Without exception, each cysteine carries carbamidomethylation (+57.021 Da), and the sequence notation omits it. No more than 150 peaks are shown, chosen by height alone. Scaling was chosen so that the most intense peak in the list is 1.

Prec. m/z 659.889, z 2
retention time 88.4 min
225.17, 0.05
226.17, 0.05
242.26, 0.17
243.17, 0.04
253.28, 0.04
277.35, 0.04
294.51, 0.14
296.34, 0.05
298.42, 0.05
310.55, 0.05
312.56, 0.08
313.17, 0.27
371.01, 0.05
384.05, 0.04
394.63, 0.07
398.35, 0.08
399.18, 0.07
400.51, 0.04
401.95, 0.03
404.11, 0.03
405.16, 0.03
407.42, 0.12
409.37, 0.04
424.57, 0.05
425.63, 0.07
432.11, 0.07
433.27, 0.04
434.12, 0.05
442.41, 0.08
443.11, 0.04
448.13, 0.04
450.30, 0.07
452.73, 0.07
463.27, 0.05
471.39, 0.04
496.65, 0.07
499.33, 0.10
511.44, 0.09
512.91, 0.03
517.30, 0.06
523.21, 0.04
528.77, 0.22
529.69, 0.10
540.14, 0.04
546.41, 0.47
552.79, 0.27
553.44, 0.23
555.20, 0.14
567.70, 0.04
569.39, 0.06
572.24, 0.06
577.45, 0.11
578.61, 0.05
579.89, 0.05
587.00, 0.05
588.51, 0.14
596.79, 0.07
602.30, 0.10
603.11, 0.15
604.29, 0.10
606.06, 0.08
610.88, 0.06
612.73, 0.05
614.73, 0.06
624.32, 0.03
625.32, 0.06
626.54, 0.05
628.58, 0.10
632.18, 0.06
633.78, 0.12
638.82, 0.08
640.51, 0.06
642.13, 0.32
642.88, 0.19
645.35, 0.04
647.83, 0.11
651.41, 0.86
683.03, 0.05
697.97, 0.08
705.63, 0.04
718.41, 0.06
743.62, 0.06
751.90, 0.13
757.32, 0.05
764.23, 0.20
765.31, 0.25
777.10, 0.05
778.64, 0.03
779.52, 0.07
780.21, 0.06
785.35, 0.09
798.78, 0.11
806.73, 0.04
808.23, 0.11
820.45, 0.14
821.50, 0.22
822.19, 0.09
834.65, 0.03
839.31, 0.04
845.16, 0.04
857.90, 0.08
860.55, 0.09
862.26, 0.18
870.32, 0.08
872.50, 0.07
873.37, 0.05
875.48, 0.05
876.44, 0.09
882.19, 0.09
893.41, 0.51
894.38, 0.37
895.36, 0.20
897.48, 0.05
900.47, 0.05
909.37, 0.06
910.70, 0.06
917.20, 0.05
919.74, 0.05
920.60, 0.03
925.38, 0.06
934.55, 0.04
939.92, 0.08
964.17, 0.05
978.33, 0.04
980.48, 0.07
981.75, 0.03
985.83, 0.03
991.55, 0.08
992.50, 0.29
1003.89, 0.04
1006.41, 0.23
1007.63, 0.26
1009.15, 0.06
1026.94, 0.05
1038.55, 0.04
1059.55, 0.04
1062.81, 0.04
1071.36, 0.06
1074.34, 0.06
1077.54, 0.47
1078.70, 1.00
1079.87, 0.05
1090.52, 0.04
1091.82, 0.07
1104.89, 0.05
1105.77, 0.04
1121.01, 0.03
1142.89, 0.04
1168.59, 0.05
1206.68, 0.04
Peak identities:
  407.42 y(3)
  764.23 y(6)
  893.41 y(7)
  1006.41 y(8)
  1077.54 y(9)
  242.26 b(2)
  313.17 b(3)
  555.20 b(5)
  876.44 y(7)-NH3
  1059.55 y(9)-H2O
  894.38 y(7) 13C
Call: IQAIELEDLLR(+6.02) (confident, 99%)
Mods: a heavy SILAC label on R11 | Elemental formula: C52[13C]6H101N15O19 | Cleavages seen: 5 of 10 | From protein: Biglycan (Bgn, P28653) | Protein positions: 242-252 | Protein's organism: Mus musculus | Observed mass: 1317.763 Da

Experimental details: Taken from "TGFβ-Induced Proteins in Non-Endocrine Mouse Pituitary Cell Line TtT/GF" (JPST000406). Sample source (organism): Mus musculus. Sample details: strain: TtT/GF; material: cultured cells; silac mix: vehicle (light) and SB431542 TGFβ receptor I inhibitor (heavy); fraction: fraction 3. The protease here was trypsin. Analysis was carried out on LTQ Orbitrap. Fragment tolerance: 0.5 m/z.